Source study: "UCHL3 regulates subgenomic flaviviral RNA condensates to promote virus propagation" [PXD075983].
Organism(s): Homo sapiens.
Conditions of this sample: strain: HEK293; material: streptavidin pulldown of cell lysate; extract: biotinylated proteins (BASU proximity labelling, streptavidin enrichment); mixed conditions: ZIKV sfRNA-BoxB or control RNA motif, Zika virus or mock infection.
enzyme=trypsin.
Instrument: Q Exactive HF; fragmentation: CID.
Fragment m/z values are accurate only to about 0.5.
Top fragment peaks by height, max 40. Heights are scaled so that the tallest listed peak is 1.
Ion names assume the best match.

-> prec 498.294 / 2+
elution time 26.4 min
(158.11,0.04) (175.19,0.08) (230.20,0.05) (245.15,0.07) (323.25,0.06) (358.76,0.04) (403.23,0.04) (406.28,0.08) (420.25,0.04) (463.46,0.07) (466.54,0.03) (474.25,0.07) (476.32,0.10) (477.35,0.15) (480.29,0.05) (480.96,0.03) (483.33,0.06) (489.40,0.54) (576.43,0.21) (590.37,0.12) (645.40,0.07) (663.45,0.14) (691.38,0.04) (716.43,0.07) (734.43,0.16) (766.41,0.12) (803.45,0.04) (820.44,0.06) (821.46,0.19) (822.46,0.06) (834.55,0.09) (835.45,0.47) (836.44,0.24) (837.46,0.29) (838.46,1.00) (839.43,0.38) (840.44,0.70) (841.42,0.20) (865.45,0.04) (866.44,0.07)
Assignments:
175.19 → y1+ +R
420.25 → y4+ +SAS
590.37 → y6+ +AV
406.28 → b1+ +[TMTpro]-T
477.35 → b2+ +A
576.43 → b3+ +V
663.45 → b4+ +S
734.43 → b5+ +A
821.46 → b6+ +S
158.11 → y1-NH3+
245.15 → y2-NH3+
403.23 → y4-NH3+
645.40 → b4-H2O+
716.43 → b5-H2O+
803.45 → b6-H2O+
489.40 → parent-H2O++
822.46 → b6+ isotope
Best candidate: [TMTpro]-TAVSASR
ID confidence: 99%
Modified residues: a TMTpro tag on the N-terminus
Monoisotopic mass: 994.5732 Da
Cleavages seen: 6 of 6
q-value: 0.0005
Measured neutral mass: 994.573 Da
Residues the ladder does not order: none